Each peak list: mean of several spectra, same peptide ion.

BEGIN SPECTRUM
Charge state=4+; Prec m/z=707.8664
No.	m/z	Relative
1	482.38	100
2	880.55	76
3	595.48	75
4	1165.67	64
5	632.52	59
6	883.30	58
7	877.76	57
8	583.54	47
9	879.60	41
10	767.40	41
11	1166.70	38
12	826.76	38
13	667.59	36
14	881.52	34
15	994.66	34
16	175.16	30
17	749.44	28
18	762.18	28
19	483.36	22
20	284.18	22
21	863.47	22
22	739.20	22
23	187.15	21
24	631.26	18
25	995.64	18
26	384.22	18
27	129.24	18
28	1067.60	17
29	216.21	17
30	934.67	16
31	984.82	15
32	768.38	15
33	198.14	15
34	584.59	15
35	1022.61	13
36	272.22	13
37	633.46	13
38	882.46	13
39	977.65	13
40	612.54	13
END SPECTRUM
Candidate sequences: {"DINHGETIWNTAVVIGNN[Deamidated]GNIIGIHR": "85%"}
Monoisotopic mass: 2827.4365 Da; Bond coverage: 9 of 25; Order not fixed by the main ion series: D1-T7, W9-A12, V13-I15, G16-N17, G19-I21, G23-H25
Peak assignments: 175.16 -> y1, 384.22 -> b7^2, 482.38 -> y4, 483.36 -> y4+i, 583.54 -> y11^2, 595.48 -> y5, 739.20 -> y14^2, 749.44 -> b7-18, 767.40 -> b7, 768.38 -> b7+i, 863.47 -> b8-17, 879.60 -> y8, 880.55 -> b8, 881.52 -> b8+i, 977.65 -> y9-17, 994.66 -> y9, 995.64 -> y9+i, 1022.61 -> y19-18^2, 1165.67 -> y11, 1166.70 -> y11+i

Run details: Sample species: Zea mays. Fragment ions were generated by HCD. Fragments were measured at unit resolution, so match them within 0.5 m/z.